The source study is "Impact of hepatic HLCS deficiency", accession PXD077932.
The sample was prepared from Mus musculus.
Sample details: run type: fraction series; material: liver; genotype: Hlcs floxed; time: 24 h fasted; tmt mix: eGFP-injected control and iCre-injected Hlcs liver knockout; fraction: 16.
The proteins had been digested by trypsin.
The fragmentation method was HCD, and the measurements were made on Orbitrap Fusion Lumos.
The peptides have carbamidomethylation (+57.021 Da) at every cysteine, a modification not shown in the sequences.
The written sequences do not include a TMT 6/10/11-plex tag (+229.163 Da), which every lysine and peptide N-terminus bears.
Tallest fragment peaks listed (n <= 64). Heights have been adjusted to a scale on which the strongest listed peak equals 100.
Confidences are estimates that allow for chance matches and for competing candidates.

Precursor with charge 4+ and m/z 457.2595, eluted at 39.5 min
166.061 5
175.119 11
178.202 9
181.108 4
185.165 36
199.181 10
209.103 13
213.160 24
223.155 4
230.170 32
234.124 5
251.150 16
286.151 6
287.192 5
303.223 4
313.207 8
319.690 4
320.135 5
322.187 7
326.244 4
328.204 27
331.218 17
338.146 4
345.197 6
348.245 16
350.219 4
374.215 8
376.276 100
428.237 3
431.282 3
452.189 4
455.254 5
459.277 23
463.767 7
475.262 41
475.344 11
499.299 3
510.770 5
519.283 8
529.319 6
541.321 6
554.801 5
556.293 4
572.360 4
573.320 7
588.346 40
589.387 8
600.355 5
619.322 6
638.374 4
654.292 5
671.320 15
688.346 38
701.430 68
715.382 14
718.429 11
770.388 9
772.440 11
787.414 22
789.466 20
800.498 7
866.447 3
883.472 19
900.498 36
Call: TQNDVLHAENVK (firm, 99%)
PTMs: only the fixed ones
Explained intensity: 62%
Source protein: Radixin (Rdx, P26043)
Observed mass: 1825.009 Da
Order not fixed by the main ion series: none
Interpreted peaks: 181.108 = HA-CO internal | 185.165 = VL-CO internal | 209.103 = HA internal | 213.160 = VL internal | 223.155 = LH-CO internal | 230.170 = intact tag | 251.150 = LH internal | 303.223 = a(1) | 320.135 = HAE-H2O internal | 322.187 = LHA internal | 331.218 = b(1) | 338.146 = HAE internal | 350.219 = VLH internal | 376.276 = y(1) | 431.282 = a(2) | 452.189 = HAEN internal | 455.254 = y(6)-NH3 2+ | 459.277 = b(2) | 463.767 = y(6) 2+ | 475.344 = y(2) | 510.770 = b(7)-NH3 2+ | 519.283 = b(7) 2+ | 554.801 = b(8) 2+ | 556.293 = b(3)-NH3 | 572.360 = y(3)-NH3 | 573.320 = b(3) | 589.387 = y(3) | 619.322 = b(9) 2+ | 671.320 = b(4)-NH3 | 688.346 = b(4) | 718.429 = y(4) | 770.388 = b(5)-NH3 | 772.440 = y(5)-NH3 | 787.414 = b(5) | 789.466 = y(5) | 883.472 = b(6)-NH3 | 900.498 = b(6)